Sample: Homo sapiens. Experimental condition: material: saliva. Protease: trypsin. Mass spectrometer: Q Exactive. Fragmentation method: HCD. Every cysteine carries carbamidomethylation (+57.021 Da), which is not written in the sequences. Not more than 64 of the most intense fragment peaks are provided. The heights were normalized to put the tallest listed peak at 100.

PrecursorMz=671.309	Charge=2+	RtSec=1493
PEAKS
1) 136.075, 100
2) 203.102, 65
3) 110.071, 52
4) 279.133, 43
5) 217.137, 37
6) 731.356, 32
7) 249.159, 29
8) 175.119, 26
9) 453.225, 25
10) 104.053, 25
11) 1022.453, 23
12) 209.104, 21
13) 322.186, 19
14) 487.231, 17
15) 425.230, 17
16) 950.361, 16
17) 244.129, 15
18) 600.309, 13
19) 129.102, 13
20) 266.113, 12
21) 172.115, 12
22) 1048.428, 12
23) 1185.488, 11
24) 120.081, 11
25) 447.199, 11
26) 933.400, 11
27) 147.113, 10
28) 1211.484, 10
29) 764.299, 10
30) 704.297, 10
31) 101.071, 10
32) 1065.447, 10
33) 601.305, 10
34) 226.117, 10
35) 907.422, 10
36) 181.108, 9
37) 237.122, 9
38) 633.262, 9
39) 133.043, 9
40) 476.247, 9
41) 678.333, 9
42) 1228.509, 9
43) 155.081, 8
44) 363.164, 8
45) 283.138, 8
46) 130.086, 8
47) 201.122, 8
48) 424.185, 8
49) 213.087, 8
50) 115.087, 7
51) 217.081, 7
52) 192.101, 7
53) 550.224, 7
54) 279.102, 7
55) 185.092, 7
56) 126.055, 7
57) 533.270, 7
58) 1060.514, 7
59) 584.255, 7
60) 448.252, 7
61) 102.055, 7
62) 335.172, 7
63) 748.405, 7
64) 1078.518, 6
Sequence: not identified
Neutral mass: 1340.603 Da